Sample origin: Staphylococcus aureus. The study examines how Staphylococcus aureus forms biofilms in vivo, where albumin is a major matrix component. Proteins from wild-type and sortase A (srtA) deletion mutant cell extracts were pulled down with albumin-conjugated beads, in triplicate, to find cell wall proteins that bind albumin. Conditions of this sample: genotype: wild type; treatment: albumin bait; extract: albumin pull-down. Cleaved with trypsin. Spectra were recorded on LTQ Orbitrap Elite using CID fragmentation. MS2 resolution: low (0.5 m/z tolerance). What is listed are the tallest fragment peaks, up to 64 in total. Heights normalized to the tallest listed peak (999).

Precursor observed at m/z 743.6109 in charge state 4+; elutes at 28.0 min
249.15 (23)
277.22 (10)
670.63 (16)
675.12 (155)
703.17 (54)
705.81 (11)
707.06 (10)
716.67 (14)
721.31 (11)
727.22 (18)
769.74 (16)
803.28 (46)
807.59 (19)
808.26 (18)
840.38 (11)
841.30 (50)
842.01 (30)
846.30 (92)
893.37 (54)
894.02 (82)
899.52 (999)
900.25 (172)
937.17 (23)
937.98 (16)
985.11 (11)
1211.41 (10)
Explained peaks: no assignments
Peptide candidates: unassigned
Observed mass: 2970.414 Da